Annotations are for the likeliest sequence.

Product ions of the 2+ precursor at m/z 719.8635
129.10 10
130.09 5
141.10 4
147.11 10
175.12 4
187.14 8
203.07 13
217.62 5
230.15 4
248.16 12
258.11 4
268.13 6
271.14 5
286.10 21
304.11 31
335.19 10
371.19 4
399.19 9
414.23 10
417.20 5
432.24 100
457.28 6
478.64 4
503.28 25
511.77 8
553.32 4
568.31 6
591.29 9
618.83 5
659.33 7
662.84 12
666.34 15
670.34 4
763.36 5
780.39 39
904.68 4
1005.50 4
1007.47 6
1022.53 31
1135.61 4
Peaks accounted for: 129.10 = y1-H2O, 130.09 = y1-NH3, 147.11 = y1, 203.07 = b2, 230.15 = y2-H2O, 248.16 = y2, 286.10 = b3-H2O, 304.11 = b3, 335.19 = y3, 399.19 = b4-H2O, 414.23 = y4-H2O, 417.20 = b4, 432.24 = y4, 457.28 = internal TLK[GG], 503.28 = y5, 511.77 = y8++, 568.31 = y9++, 591.29 = internal K[GG]NYA, 618.83 = y10++, 659.33 = b5, 666.34 = y6, 763.36 = y7-NH3, 780.39 = y7, 1005.50 = y8-NH3, 1007.47 = b8, 1022.53 = y8, 1135.61 = y9
Proposed sequence: SDTLK[GG]NYAPSTK [0.99]
Modifications: a diglycine remnant of ubiquitin on K5
Chemical formula: C61H99N17O23
Monoisotopic mass: 1437.7100 Da
Error: +1.7 ppm
Explained intensity: 87%
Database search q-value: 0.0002
Protein: Mechanosensitive ion channel protein (A0A0F7ST59)
Protein positions: 331-342
Protein's organism: Phaffia rhodozyma
Precursor neutral mass: 1437.712 Da
Order not fixed by the main ion series: S1-D2

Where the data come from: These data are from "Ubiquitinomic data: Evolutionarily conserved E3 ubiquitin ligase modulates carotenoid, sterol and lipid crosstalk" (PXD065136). The analysed material came from Phaffia rhodozyma. Recorded for this sample: strain: CBS 6938; genotype: wild type; material: cells; time: 12 h culture; extract: K-ε-GG ubiquitin remnant peptide enrichment. The digest was prepared with trypsin. Fragmentation: HCD; instrument: Q Exactive HF-X.